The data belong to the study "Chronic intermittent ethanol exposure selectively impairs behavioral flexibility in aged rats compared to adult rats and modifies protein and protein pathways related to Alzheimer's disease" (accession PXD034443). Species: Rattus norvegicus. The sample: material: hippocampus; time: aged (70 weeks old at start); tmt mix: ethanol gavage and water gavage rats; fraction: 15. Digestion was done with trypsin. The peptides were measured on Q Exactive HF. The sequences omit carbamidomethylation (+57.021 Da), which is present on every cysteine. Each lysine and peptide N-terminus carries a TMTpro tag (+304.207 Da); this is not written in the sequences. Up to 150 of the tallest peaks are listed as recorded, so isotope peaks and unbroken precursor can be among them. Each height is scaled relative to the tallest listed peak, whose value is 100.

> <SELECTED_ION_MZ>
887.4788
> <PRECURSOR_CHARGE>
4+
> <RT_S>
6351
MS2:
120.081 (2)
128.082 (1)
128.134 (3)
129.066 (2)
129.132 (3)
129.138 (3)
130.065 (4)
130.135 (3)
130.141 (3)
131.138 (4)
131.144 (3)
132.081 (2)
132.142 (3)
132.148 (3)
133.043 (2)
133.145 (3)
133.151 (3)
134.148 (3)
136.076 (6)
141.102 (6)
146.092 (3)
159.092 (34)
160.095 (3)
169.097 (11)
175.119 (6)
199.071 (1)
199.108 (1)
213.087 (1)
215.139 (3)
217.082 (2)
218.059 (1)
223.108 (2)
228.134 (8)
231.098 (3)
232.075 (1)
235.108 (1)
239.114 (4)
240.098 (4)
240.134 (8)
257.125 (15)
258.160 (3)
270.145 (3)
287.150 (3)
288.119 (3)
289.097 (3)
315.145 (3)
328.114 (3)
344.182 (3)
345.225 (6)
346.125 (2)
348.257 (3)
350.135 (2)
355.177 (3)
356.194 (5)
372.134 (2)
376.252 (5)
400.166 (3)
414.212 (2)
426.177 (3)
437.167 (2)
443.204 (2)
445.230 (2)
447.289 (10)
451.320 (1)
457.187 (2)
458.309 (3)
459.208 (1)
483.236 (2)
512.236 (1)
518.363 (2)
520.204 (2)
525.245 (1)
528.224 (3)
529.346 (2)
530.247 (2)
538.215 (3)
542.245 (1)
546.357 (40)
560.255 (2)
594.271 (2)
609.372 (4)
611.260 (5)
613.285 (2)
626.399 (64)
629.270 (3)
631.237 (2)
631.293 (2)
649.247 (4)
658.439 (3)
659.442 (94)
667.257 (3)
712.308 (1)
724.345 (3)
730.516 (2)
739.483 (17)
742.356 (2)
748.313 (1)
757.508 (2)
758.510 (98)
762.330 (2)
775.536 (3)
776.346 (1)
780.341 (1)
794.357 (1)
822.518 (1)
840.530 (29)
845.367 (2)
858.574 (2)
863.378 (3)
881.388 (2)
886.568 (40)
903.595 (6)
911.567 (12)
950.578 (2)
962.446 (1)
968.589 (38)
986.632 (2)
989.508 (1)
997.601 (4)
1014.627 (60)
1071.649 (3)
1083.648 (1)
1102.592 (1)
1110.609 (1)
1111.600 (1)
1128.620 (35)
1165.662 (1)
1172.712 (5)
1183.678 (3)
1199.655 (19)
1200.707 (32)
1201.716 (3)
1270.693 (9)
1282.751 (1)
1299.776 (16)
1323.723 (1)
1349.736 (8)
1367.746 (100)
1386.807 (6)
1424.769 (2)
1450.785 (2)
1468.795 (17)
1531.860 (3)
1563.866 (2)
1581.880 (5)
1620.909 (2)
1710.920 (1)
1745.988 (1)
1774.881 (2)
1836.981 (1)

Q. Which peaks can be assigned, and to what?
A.
* 128.134 = tag reporter
* 129.066 = GA internal
* 129.132 = tag reporter
* 129.138 = tag reporter
* 130.135 = tag reporter
* 130.141 = tag reporter
* 131.138 = tag reporter
* 131.144 = tag reporter
* 132.142 = tag reporter
* 132.148 = tag reporter
* 133.043 = immonium C(cam)
* 133.145 = tag reporter
* 133.151 = tag reporter
* 134.148 = tag reporter
* 136.076 = immonium Y
* 141.102 = PA-CO internal
* 159.092 = immonium W
* 160.095 = immonium W M+1
* 169.097 = PA internal
* 175.119 = y1
* 199.071 = DT-H2O internal
* 199.108 = TP internal
* 213.087 = TE-H2O internal
* 215.139 = LT internal
* 217.082 = DT internal
* 218.059 = CG internal
* 228.134 = VQ internal
* 231.098 = TE internal
* 232.075 = AC internal
* 235.108 = YA internal
* 240.134 = PAA internal
* 257.125 = QQ internal
* 270.145 = TPA internal
* 287.150 = QW-CO internal
* 288.119 = ADT internal
* 289.097 = ACG internal
* 315.145 = QW internal
* 328.114 = DTE-H2O internal
* 344.182 = TEL internal
* 345.225 = y3
* 346.125 = DTE internal
* 348.257 = a1
* 350.135 = YAD internal
* 356.194 = VQQ internal
* 376.252 = b1
* 400.166 = PAAC internal
* 414.212 = QWV internal
* 437.167 = SYAD internal
* 443.204 = QQW internal
* 445.230 = TELT internal
* 447.289 = b2
* 457.187 = PAACG internal
* 458.309 = y4
* 459.208 = DTEL internal
* 518.363 = a3
* 528.224 = PAACGA internal
* 529.346 = y5
* 546.357 = b3
* 609.372 = y6-NH3
* 626.399 = y6
* 659.442 = b4
* 730.516 = a5
* 739.483 = y7
* 758.510 = b5
* 822.518 = y8-H2O
* 840.530 = y8
* 911.567 = y9
* 950.578 = y10-H2O
* 968.589 = y10
* 986.632 = a7
* 997.601 = b7-NH3
* 1014.627 = b7
* 1110.609 = y11-H2O
* 1111.600 = y11-NH3
* 1128.620 = y11
* 1172.712 = a8
* 1183.678 = b8-NH3
* 1199.655 = y12
* 1200.707 = b8
* 1201.716 = b8 M+1
* 1270.693 = y13
* 1282.751 = b9-NH3
* 1299.776 = b9
* 1349.736 = y14-H2O
* 1367.746 = y14
* 1386.807 = b10
* 1450.785 = y15-H2O
* 1468.795 = y15
* 1531.860 = b11-H2O
* 1563.866 = y16-H2O
* 1581.880 = y16
* 1620.909 = b12
* 1710.920 = y17
* 1836.981 = b14

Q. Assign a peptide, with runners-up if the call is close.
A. AAVLVQQWVSYADTELTPAACGATLPALGLR
Confidence: secure
Close rivals: none close

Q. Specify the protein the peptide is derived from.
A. Valine--tRNA ligase (Vars1, Q04462), residues 92 to 122; it is shared, with other genes numbering 1.

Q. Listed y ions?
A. y1, y3, y4, y5, y6, y7, y8, y9, y10, y11, y12, y13, y14, y15, y16 and y17.